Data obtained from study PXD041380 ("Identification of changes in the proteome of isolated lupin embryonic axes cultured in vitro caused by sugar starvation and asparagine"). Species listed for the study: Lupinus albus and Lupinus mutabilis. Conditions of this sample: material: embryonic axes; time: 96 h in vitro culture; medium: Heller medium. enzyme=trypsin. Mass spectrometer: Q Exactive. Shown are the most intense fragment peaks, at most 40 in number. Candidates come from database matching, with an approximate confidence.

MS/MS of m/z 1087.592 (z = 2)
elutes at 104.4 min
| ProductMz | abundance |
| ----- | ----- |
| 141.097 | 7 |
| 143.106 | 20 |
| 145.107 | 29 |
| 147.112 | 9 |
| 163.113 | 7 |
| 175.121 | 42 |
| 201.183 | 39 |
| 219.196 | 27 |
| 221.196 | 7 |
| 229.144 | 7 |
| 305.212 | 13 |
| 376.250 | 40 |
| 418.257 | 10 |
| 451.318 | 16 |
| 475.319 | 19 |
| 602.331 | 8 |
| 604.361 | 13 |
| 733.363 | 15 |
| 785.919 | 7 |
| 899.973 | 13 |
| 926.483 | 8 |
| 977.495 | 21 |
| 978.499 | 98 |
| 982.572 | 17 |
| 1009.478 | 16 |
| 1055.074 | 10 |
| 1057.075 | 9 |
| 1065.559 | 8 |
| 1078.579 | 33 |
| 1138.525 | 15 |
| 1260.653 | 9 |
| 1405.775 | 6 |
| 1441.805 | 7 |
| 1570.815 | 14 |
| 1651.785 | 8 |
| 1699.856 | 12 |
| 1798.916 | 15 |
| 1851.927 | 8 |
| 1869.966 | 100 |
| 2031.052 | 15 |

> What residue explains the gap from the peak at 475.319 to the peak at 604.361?
The spacing of 129.042 matches glutamate (E), whose residue mass is 129.043.

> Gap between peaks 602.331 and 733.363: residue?
Gap 131.032: methionine (M), residue mass 131.040.

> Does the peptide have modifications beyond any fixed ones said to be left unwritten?
Yes. What should be reported: an iTRAQ 8-plex tag on the N-terminus and an iTRAQ 8-plex tag on K4.

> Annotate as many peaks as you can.
175.12	y1
305.21	whole tag
376.25	b1
475.32	b2
602.33	y5
604.36	b3
733.36	y6
785.92	y10++
899.97	y12++
1009.48	y8
1078.58	prec-H2O++
1138.53	y9
1441.81	b7
1570.82	y10
1699.86	y11
1798.92	y12

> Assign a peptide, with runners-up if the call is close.
(+304.21)-AVEK(+304.21)EFEMALQDR, 99%

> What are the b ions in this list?
b1, b2, b3 and b7.